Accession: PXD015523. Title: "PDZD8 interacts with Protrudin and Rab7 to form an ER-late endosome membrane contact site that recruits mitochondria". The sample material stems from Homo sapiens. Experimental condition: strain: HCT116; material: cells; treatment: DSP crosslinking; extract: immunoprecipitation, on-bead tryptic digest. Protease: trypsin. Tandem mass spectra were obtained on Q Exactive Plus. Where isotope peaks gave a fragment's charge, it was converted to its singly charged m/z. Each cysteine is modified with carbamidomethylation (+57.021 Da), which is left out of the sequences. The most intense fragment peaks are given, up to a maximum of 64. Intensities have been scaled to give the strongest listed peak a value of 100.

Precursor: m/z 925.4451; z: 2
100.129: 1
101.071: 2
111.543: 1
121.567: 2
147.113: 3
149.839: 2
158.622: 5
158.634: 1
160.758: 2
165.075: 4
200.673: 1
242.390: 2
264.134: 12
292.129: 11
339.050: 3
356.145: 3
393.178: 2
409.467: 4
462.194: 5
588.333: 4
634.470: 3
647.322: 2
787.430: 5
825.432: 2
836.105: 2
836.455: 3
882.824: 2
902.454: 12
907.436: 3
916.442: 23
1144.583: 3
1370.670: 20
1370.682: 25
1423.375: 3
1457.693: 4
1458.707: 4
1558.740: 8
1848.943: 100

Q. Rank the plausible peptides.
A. QYTSPEEIDAQLQAEK, probability 99%

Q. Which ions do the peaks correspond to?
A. 101.071 = a1 | 147.113 = y1 | 264.134 = a2 | 292.129 = b2 | 356.145 = internal PEE | 393.178 = b3 | 462.194 = b4-H2O | 588.333 = y5 | 787.430 = y7 | 902.454 = y8 | 916.442 = precursor-H2O²⁺ | 1144.583 = y10 | 1370.682 = y12 | 1457.693 = y13 | 1458.707 = y13 13C | 1558.740 = y14

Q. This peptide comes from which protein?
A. 28 kDa heat- and acid-stable phosphoprotein (PDAP1, Q13442), residues 16 to 31.

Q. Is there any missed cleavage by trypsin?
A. Zero.